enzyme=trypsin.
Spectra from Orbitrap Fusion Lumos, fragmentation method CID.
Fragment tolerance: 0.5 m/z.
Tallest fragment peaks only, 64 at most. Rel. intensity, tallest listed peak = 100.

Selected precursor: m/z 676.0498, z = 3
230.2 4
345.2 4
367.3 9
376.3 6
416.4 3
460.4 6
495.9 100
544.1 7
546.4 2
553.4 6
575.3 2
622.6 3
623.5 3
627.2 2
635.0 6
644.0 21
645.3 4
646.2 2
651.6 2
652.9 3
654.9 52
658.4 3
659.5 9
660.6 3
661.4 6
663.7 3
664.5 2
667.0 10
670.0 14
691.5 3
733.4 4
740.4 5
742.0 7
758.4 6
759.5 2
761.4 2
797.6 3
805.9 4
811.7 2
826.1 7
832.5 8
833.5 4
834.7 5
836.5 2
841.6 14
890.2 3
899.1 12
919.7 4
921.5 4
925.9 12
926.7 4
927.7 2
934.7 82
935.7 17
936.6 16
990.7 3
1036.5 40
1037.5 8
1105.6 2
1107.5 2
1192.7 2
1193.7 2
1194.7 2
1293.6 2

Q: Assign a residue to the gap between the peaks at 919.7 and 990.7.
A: Difference 71.0, in line with alanine (A) (residue mass 71.0).

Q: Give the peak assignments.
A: 495.9 = y5 2+, 1036.5 = b7, 841.6 = y11 2+, 670.0 = p-H2O 3+, 367.3 = y2 2+, 1037.5 = b7 iso1, 826.1 = b11 2+, 742.0 = y9 2+, 635.0 = y7 2+, 376.3 = y1, 460.4 = y4 2+, 758.4 = b5, 553.4 = y6 2+, 740.4 = b5-H2O, 919.7 = y4, 645.3 = b4, 345.2 = b1, 921.5 = b6, 805.9 = y10 2+, 691.5 = y8 2+, 990.7 = y5, 1293.6 = b10, 759.5 = b5 iso1, 1105.6 = y6, 1107.5 = b8, 646.2 = b4 iso1

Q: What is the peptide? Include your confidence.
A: (tmt)-DAQTLYDAGEK(tmt)K(tmt) (confidence 99%)

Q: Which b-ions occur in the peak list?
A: b1, b4, b5, b6, b7, b8, b10 and b11.

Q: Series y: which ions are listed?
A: y1, y2, y4, y5, y6, y7, y8, y9, y10 and y11.

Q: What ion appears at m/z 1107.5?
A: m/z 1107.5 represents b8, namely the first 8 residues (DAQTLYDA), charge 1+.

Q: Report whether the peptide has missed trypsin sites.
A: 1 (after K11).